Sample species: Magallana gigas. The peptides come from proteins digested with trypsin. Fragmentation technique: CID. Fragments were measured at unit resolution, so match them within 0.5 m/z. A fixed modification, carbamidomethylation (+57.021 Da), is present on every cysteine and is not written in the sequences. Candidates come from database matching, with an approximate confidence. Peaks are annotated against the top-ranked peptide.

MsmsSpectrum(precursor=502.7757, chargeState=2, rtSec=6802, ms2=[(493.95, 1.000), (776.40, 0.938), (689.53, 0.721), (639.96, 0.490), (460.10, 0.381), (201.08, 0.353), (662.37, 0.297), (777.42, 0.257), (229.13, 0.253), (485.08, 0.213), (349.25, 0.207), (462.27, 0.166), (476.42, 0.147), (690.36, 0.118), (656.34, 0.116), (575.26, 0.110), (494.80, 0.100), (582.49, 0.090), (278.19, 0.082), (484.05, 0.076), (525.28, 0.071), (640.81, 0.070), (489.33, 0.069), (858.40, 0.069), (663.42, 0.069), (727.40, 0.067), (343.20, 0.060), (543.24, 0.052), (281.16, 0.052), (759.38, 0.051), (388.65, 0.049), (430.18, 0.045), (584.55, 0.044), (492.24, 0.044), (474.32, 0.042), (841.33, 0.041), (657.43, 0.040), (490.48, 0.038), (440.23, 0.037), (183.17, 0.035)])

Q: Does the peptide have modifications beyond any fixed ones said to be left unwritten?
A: The answer is no.

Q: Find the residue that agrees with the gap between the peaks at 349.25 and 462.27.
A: Gap 113.02: leucine or isoleucine (L/I), residue mass 113.08.

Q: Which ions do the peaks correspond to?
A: 201.08 a2, 229.13 b2, 278.19 y2, 343.20 b3, 349.25 y3, 388.65 y7(2+), 430.18 b4, 462.27 y4, 493.95 parent-H2O(2+), 525.28 b5-H2O, 543.24 b5, 575.26 y5, 656.34 b6, 657.43 b6+i, 662.37 y6, 663.42 y6+i, 727.40 b7, 759.38 y7-NH3, 776.40 y7, 777.42 y7+i, 841.33 b8-NH3, 858.40 b8

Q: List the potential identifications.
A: {"DLNSLLAMK": "99%"}

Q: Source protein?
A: Large ribosomal subunit protein bL28m (A0A8W8LAW9), residues 133 to 141 (not unique: other genes encoding it, 1).

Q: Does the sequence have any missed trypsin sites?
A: No site was missed.

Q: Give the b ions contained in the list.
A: b2, b3, b4, b5, b6, b7 and b8.

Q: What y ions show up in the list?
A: y2, y3, y4, y5, y6 and y7.